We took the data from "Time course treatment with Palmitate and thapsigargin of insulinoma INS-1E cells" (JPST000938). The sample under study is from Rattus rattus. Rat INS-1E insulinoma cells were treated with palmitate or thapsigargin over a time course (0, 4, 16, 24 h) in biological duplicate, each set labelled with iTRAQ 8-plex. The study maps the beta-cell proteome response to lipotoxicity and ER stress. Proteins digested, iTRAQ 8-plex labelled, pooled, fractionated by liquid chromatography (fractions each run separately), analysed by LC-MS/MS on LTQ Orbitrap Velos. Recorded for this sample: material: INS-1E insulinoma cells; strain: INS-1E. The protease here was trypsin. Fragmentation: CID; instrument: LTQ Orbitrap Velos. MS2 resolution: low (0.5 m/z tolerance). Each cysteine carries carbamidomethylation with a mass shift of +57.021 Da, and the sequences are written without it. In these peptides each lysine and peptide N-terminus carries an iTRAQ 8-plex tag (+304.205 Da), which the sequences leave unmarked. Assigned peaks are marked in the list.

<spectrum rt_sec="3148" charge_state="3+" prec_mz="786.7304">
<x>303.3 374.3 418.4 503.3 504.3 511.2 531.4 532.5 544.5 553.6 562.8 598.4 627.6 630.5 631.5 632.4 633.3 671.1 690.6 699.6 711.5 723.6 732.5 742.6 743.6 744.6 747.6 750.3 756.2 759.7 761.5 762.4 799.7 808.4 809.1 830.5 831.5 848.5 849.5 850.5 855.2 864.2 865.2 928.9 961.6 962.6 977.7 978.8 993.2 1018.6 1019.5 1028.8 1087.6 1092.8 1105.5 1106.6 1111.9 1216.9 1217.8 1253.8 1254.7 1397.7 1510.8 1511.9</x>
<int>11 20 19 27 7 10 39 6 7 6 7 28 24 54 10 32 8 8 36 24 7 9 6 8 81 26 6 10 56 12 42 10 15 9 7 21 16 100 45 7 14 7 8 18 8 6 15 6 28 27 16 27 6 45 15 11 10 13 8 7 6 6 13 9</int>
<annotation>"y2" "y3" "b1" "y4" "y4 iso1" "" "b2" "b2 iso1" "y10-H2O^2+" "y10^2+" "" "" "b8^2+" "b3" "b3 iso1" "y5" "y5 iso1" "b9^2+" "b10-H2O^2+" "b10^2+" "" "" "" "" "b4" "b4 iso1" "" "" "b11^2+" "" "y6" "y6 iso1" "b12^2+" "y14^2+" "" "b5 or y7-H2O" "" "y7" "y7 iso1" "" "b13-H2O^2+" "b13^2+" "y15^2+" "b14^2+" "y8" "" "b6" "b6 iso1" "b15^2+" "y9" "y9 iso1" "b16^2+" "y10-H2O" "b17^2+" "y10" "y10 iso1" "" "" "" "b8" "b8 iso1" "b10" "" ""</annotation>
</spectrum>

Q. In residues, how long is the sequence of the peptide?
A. Peptide length = 18 residues.

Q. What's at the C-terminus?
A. Arginine, written R.

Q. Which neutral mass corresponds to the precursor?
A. Evaluating 3 × (m/z − 1.00728) gives 2357.169 Da.

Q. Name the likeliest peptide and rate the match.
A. LIVISM(+15.99)M(+15.99)ESGLSEEEAQR (0.99)

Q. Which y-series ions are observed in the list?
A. y2, y3, y4, y5, y6, y7, y8, y9, y10, y14 and y15.

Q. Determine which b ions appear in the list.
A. b1, b2, b3, b4, b6, b8, b9, b10, b11, b12, b13, b14, b15, b16 and b17.

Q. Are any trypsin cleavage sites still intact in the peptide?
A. None were missed.

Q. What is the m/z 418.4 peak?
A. The peak at m/z 418.4 is assigned to b1, which represents the first residue (L), charge 1+.